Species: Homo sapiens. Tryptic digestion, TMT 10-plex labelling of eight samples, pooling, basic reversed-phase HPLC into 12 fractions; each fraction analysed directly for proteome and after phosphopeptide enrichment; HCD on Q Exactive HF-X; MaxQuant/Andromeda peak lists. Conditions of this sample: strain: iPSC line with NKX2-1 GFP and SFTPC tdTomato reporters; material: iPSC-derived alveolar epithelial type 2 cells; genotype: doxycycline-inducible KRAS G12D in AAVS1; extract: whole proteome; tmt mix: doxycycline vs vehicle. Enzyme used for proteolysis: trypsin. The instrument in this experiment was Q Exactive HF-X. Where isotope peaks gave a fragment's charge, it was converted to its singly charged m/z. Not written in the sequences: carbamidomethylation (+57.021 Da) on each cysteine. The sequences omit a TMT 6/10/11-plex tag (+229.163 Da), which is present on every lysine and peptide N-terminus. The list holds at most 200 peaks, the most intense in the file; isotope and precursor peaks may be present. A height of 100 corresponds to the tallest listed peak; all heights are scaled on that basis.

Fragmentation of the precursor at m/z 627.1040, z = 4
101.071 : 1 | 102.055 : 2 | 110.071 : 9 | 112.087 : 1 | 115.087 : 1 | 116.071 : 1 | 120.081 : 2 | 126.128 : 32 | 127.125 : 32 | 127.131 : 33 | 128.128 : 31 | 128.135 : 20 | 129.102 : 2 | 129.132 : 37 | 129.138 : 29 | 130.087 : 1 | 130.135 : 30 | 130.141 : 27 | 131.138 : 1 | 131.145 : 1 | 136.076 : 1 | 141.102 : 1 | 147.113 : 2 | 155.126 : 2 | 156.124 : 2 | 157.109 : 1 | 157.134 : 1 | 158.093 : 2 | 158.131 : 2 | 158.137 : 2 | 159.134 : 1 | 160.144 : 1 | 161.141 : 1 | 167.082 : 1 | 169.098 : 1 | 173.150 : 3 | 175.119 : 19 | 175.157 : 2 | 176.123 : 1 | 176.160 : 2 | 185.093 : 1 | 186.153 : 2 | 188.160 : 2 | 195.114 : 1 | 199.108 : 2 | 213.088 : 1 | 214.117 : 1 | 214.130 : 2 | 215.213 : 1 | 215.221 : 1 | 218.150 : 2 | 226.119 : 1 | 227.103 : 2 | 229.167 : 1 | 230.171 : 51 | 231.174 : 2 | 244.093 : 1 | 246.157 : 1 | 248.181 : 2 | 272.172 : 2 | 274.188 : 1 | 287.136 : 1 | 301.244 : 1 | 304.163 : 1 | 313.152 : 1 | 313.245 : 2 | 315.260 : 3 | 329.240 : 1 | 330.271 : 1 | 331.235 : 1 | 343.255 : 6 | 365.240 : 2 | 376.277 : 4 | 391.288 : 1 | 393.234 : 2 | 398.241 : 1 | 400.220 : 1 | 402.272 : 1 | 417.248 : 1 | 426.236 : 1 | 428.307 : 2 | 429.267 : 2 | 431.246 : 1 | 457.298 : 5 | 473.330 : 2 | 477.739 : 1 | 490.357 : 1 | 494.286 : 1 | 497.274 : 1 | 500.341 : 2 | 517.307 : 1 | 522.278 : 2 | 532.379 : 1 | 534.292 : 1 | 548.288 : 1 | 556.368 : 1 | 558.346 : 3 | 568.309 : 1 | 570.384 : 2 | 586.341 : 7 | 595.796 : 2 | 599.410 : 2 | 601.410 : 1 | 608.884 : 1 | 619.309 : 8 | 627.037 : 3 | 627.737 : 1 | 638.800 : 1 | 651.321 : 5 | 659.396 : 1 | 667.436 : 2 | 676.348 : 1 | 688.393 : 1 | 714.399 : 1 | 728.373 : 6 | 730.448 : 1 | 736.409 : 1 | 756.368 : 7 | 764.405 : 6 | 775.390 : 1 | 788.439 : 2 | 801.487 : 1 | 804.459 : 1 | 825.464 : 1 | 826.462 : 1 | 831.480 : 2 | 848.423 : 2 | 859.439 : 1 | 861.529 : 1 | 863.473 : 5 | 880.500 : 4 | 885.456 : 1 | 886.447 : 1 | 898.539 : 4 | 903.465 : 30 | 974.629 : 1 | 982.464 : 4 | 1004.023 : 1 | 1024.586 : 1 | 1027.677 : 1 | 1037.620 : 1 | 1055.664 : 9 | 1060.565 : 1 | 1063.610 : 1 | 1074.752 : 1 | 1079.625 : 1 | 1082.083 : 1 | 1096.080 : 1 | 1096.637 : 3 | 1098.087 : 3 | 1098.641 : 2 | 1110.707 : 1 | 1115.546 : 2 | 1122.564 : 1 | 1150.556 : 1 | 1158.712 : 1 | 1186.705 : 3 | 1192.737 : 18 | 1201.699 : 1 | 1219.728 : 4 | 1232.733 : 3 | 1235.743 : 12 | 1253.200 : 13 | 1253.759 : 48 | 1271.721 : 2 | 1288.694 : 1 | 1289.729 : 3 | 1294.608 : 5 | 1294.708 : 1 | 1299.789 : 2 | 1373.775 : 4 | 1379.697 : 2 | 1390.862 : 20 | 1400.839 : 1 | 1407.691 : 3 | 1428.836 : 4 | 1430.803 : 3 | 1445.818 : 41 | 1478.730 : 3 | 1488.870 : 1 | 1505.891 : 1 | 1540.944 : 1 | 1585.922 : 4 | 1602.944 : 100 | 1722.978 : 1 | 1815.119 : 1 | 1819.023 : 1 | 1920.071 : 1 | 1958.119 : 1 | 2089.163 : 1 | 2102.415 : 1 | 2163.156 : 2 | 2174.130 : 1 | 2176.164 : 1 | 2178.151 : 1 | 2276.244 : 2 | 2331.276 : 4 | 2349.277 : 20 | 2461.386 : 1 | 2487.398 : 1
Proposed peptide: LNETTDPDKKQMLER
Conf.: 99%
Modifications: only the fixed ones
Formula: C99[13C]12H188N25[15N]3O34S
Calculated mass: 2504.3877 Da
Backbone bonds with an ion: 14 of 14
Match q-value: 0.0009
Source protein: Cysteine--tRNA ligase, cytoplasmic (CARS1, P49589)
Location: 140-154
Species: Homo sapiens
Residues whose order the peaks leave open: none
Ion assignments:
101.071 → imm(Q)
102.055 → imm(E)
112.087 → imm(R-NH3)
126.128 → reporter ion
127.125 → reporter ion
127.131 → reporter ion
128.128 → reporter ion
128.135 → reporter ion
129.132 → reporter ion
129.138 → reporter ion
130.135 → reporter ion
130.141 → reporter ion
131.138 → reporter ion
131.145 → reporter ion
157.109 → y1-H2O
158.093 → y1-NH3
175.119 → y1
176.123 → y1 isotope
230.171 → whole tag
231.174 → whole tag isotope
287.136 → y2-NH3
304.163 → y2
315.260 → a1
343.255 → b1
400.220 → y3-NH3
417.248 → y3
457.298 → b2
517.307 → y6++
548.288 → y4
558.346 → a3
586.341 → b3
676.348 → y5
730.448 → int KQML
788.439 → b5
885.456 → b6-H2O
903.465 → b6
974.629 → int KKQM
1055.664 → int PDKKQ
1082.083 → y14++
1115.546 → b8
1186.705 → int PDKKQM
1253.200 → prec++
1390.862 → y7
1488.870 → y8-NH3
1505.891 → y8
1585.922 → y9-NH3
1602.944 → y9
1819.023 → y11
1920.071 → y12
1958.119 → b11
2089.163 → b12
2163.156 → y14
2331.276 → b14